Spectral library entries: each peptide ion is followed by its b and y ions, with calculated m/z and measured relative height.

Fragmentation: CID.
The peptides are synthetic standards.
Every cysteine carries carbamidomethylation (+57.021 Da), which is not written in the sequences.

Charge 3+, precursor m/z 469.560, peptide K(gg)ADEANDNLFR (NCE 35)
175.119	170	y1
215.108	20	b3^2+
218.139	30	y3^2+
275.161	90	y4^2+
279.630	20	b4^2+
314.182	110	b2
315.148	330	b5^2+
322.187	999	y2
332.674	200	y5^2+
372.170	579	b6^2+
389.696	390	y6^2+
425.214	80	y7^2+
429.209	629	b3
435.271	509	y3
486.704	200	b8^2+
489.736	20	y8^2+
543.247	689	b9^2+
547.249	60	y9^2+
549.314	470	y4
558.252	300	b4
582.768	40	y10^2+
616.781	110	b10^2+
629.289	490	b5
664.341	400	y5
743.332	150	b6
778.384	110	y6
858.359	50	b7
972.402	20	b8

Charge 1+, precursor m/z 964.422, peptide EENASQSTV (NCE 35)
306.166	30	y3
373.135	60	b3
434.225	200	y4
444.173	80	b4
521.257	260	y5
531.205	140	b5
592.294	50	y6
659.263	789	b6
706.337	370	y7
746.295	659	b7
835.379	40	y8
847.343	999	b8

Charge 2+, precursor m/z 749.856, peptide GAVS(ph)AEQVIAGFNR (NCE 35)
228.134	10	b3
289.162	170	y2
395.133	40	b4
436.230	130	y3
452.754	20	y8^2+
466.170	10	b5
493.252	849	y4
517.275	70	y9^2+
564.289	999	y5
595.212	70	b6
636.293	70	y11^2+
677.373	689	y6
685.827	140	y12^2+
721.345	170	y13^2+
723.271	539	b7
776.441	220	y7
822.339	150	b8
904.500	220	y8
935.423	240	b9
1006.461	230	b10
1033.542	120	y9
1063.482	50	b11
1104.580	40	y10
1210.550	110	b12
1271.578	20	y11
1324.593	30	b13
1370.646	20	y12

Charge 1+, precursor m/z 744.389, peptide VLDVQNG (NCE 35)
318.141	470	y3
328.187	220	b3
417.209	100	y4
427.255	320	b4
532.236	180	y5
555.314	999	b5
645.320	110	y6
669.357	799	b6